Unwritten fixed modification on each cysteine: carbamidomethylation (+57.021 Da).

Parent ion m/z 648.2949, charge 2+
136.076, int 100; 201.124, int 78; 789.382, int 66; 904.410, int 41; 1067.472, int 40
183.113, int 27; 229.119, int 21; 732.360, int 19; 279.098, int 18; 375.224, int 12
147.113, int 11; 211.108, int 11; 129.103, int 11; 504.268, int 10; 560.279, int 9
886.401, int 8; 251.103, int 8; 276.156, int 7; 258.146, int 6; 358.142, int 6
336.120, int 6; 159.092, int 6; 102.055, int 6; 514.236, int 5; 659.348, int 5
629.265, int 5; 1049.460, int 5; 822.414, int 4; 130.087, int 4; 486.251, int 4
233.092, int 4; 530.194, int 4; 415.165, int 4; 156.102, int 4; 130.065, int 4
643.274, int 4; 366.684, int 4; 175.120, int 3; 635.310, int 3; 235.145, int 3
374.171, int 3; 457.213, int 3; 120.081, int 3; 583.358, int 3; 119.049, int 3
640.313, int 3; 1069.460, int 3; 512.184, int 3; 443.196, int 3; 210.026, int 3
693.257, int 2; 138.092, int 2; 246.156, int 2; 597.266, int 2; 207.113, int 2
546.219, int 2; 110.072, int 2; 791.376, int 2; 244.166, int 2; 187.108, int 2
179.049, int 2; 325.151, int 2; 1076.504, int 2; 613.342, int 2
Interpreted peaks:
- y1 +K, 147.113
- y2 +E, 276.156
- y3 +V, 375.224
- y4 +E, 504.268
- y5 +M, 635.310
- y6 +P, 732.360
- y6(2+), 366.684
- y7 +G, 789.382
- y8 +D, 904.410
- y9 +Y, 1067.472
- b2 +EV, 229.119
- y1-H2O, 129.103
- y1-NH3, 130.087
- y2-H2O, 258.146
- y4-H2O, 486.251
- y8-H2O, 886.401
- y9-H2O, 1049.460
- b2-H2O, 211.108
- b3-H2O, 374.171
- b5-H2O, 546.219
- b6-H2O, 643.274
- a1, 102.055
- a2, 201.124
- YD-CO internal, 251.103
- YD internal, 279.098
- YDG internal, 336.120
- PME internal, 358.142
- GPME internal, 415.165
- PMEV internal, 457.213
- Y immonium, 136.076
Proposed sequence: EVYDGPMEVEK - 99%
PTMs: none; Formula: C56H86N12O21S; Calculated mass: 1294.5751 Da; Mass error: +0.1 ppm; Intensity explained: 79%; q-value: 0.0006; Protein match: Bloodstream-specific protein 2 (BS2, P12865); Residues: 201-211

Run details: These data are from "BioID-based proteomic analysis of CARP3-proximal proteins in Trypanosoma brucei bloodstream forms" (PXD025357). The sample derives from Trypanosoma brucei. Sample details: material: cells; time: bloodstream form. For digestion, trypsin was used. Which instrument? Q Exactive. Processing: isotope clusters collapsed and converted to charge 1; other peaks left as measured.